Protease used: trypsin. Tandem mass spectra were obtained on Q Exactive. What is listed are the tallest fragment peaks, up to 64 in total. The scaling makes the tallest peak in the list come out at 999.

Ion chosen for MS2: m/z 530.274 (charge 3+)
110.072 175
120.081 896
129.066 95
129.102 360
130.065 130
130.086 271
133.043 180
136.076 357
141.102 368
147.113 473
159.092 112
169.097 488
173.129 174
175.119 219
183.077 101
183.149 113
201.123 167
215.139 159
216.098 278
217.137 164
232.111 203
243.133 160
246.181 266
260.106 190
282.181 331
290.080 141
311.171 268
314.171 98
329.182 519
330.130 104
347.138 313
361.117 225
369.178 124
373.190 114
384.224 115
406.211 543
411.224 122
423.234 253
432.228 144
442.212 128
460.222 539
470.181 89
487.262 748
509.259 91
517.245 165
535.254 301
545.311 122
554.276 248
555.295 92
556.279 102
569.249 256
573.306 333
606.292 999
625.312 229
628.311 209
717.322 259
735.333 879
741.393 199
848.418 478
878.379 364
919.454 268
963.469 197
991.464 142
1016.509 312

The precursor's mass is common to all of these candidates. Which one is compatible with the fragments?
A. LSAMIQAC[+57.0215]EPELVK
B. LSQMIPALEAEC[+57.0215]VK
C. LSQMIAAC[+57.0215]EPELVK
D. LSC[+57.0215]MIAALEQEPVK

Answer: B (LSQMIPALEAEC[+57.0215]VK). Matched b and y ions by option: 3 for A, 14 for B, 7 for C and 3 for D.

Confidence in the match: near certain
Fragment matches:
| m/z | ion |
|---|---|
| 129.102 | y1-H2O |
| 130.086 | y1-NH3 |
| 133.043 | Imm-C(cam) |
| 141.102 | internal-PA-CO |
| 147.113 | y1 |
| 169.097 | internal-PA |
| 173.129 | a2 |
| 201.123 | b2 |
| 215.139 | internal-LE-CO |
| 216.098 | internal-SQ |
| 232.111 | internal-QM-CO |
| 243.133 | internal-LE |
| 246.181 | y2 |
| 260.106 | internal-QM |
| 282.181 | internal-IPA |
| 290.080 | internal-EC[+57.0215] |
| 311.171 | b3-H2O |
| 314.171 | internal-ALE |
| 329.182 | b3 |
| 330.130 | internal-EAE |
| 347.138 | internal-SQM |
| 361.117 | internal-AEC[+57.0215] |
| 373.190 | internal-QMI |
| 406.211 | y3 |
| 411.224 | internal-PALE |
| 432.228 | a4 |
| 442.212 | b4-H2O |
| 460.222 | b4 |
| 517.245 | y4-H2O |
| 535.254 | y4 |
| 545.311 | a5 |
| 555.295 | b5-H2O |
| 556.279 | b5-NH3 |
| 573.306 | b5 |
| 606.292 | y5 |
| 717.322 | y6-H2O |
| 735.333 | y6 |
| 741.393 | b7 |
| 848.418 | y7 |
| 919.454 | y8 |
| 1016.509 | y9 |